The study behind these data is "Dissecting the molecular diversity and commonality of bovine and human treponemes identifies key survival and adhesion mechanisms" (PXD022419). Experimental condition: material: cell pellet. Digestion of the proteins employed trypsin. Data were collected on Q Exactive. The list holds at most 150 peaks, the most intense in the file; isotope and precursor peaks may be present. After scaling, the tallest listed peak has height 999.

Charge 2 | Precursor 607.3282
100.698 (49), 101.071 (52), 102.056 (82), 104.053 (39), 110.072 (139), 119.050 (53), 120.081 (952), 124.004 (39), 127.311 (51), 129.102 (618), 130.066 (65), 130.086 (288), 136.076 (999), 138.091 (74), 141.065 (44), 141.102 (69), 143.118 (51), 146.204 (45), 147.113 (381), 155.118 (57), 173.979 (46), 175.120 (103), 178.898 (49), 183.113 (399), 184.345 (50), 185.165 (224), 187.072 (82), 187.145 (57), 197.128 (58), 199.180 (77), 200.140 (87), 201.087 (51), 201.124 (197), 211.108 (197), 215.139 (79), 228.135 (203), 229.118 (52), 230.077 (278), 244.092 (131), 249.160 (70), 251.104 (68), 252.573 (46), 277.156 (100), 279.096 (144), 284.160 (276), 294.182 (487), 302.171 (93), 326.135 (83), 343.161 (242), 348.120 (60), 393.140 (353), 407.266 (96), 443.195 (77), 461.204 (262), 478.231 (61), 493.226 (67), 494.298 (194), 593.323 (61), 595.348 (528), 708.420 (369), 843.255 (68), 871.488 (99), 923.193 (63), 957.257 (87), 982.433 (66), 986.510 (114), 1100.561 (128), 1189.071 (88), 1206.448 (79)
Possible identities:
#1 INDYLTSLFK, probability 99%
Modifications: none; Elemental formula: C57H88N12O17; Theoretical neutral mass: 1212.6390 Da; Explained intensity: 70%; Protein: DEAD/DEAH box helicase (FUT82_12490, A0AAE6M970)
Assigned peaks: [(120.081, "immonium F"), (129.102, "y1-H2O"), (130.086, "y1-NH3"), (136.076, "immonium Y"), (147.113, "y1"), (183.113, "internal SL-H2O"), (187.145, "internal LT-CO"), (197.128, "internal LT-H2O"), (200.140, "a2"), (201.124, "internal SL"), (211.108, "b2-NH3"), (215.139, "internal LT"), (228.135, "b2"), (230.077, "internal ND"), (251.104, "internal DY-CO"), (277.156, "y2-NH3"), (279.096, "internal DY"), (284.160, "internal LTS-H2O"), (294.182, "y2"), (302.171, "internal LTS"), (326.135, "b3-NH3"), (343.161, "b3"), (393.140, "internal NDY"), (407.266, "y3"), (494.298, "y4"), (595.348, "y5"), (871.488, "y7"), (986.510, "y8"), (1100.561, "y9")]